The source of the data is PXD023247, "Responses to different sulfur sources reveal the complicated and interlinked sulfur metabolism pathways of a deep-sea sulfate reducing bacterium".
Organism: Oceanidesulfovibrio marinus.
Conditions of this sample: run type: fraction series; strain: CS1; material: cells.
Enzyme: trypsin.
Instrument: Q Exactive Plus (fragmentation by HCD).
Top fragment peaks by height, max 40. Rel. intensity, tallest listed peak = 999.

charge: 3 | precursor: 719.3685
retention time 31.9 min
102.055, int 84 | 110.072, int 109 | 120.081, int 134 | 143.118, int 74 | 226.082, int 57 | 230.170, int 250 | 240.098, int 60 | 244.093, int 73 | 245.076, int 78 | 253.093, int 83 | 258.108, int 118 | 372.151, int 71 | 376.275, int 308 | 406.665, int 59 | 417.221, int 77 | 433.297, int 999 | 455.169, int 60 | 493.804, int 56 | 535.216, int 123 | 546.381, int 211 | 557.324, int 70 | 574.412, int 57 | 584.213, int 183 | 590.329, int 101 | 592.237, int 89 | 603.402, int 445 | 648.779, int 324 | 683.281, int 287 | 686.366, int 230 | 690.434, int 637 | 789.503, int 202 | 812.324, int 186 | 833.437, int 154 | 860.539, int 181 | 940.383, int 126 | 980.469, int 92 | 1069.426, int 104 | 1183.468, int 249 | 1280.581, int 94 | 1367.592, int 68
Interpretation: HDMAEVEQENIAVSGLGK(tmt) - 99%
Modifications: a TMT 6/10/11-plex tag on K18
Elemental formula: C88[13C]4H151N24[15N]O32S
Observed mass: 2155.084 Da
Residues whose order the peaks leave open: H1-D2, M3-A4
Fragment ions:
y2 433.297
y5 690.434
y4 603.402
b11^2+ 648.779
y1 376.275
b6 683.281
whole tag 230.170
b10 1183.468
y3 546.381
y6 789.503
b7 812.324
b5 584.213
y7 860.539
b8 940.383
b9^2+ 535.216
int(EQ) 258.108
immonium H 110.072
b9 1069.426
b10^2+ 592.237
immonium E 102.055
b2 253.093
int(EN) 244.093
int(QEN) 372.151
b12 1367.592
int(EQ-H2O) 240.098
b4 455.169
b7^2+ 406.665
int(EN-H2O) 226.082